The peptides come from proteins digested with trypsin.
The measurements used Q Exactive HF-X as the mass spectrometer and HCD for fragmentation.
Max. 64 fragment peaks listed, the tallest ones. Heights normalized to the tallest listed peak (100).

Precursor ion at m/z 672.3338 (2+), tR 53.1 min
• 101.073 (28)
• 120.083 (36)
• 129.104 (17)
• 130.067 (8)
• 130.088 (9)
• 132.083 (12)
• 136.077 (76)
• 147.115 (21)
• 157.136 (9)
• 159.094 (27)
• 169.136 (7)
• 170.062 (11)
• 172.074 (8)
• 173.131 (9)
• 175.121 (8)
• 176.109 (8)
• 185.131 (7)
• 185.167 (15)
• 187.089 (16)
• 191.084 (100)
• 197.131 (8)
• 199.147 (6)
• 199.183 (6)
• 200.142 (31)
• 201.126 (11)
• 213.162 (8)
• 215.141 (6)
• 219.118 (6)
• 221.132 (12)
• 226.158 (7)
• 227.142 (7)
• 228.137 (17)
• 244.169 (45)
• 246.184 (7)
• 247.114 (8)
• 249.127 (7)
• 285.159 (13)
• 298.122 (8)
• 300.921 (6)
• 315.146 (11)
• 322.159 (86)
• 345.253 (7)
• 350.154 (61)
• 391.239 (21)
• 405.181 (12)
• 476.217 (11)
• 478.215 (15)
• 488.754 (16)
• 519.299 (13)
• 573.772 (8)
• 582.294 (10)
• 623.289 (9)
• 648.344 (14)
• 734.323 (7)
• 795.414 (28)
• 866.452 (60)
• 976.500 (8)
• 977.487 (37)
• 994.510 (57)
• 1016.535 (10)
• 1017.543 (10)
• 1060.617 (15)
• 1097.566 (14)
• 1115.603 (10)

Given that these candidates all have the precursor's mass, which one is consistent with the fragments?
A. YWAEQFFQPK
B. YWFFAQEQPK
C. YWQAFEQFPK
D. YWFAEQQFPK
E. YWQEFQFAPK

C

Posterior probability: 99%
Peaks accounted for:
ion	m/z
y1 +K	147.115
y2 +P	244.169
y3 +F	391.239
y4 +Q	519.299
y5 +E	648.344
y6 +F	795.414
y7 +A	866.452
y8 +Q	994.510
b2 +YW	350.154
b3 +Q	478.215
y1-H2O	129.104
y1-NH3	130.088
y2-H2O	226.158
y2-NH3	227.142
y8-H2O	976.500
y8-NH3	977.487
y8-H2O++	488.754
a2	322.159
int AF	219.118
int FEQ	405.181
int QAFE	476.217
Imm-Q	101.073
Imm-F	120.083
Imm-Y	136.077
Imm-W	159.094